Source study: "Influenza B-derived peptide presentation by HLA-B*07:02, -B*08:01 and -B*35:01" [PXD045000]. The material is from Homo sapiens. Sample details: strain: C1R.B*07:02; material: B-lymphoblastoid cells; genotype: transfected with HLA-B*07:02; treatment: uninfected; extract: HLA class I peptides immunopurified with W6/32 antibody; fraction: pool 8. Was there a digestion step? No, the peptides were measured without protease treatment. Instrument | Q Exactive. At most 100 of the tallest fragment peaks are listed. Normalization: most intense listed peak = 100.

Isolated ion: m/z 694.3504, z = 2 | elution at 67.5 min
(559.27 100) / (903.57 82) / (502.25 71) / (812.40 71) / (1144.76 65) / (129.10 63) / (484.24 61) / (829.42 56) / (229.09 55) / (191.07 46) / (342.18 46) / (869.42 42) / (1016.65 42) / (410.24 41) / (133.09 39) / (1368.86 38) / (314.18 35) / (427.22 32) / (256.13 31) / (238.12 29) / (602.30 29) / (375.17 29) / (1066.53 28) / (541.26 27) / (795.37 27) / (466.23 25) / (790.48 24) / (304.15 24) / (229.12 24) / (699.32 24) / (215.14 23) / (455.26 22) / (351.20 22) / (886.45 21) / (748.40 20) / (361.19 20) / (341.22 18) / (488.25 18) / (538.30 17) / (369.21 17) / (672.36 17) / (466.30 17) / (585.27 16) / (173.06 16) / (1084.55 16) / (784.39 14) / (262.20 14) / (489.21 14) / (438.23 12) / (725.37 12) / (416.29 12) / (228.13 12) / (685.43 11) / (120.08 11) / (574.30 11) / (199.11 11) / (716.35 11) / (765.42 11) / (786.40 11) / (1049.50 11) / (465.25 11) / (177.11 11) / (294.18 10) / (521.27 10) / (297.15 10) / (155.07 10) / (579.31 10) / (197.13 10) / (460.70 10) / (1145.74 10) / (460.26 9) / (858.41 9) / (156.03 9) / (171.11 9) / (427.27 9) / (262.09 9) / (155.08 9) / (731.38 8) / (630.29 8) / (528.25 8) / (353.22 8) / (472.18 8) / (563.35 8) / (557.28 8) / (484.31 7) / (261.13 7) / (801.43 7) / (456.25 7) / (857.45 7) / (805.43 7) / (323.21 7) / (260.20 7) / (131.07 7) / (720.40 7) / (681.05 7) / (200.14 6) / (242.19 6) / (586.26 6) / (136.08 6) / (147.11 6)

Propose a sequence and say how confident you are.
1. GGNLLM(ox)NIGPTLDG (99%)

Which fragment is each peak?
173.06 = y(2)-H2O | 191.07 = y(2) | 229.09 = b(3) | 238.12 = int. GPT-H2O | 256.13 = int. GPT | 304.15 = y(3) | 314.18 = a(4) | 341.22 = int. NLL | 342.18 = b(4) | 369.21 = int. IGPT | 375.17 = int. LM(ox)N | 427.22 = int. PTLD | 427.27 = a(5) | 438.23 = b(5)-NH3 | 455.26 = b(5) | 484.24 = y(5)-H2O | 488.25 = int. NLLM(ox) | 502.25 = y(5) | 538.30 = b(6)-CH4SO | 541.26 = y(6)-H2O | 559.27 = y(6) | 574.30 = a(6) | 585.27 = b(6)-NH3 | 602.30 = b(6) | 672.36 = y(7) | 699.32 = b(7)-NH3 | 765.42 = b(8)-CH4SO | 786.40 = y(8) | 801.43 = a(8) | 812.40 = b(8)-NH3 | 829.42 = b(8) | 869.42 = b(9)-NH3 | 886.45 = b(9) | 1084.55 = b(11)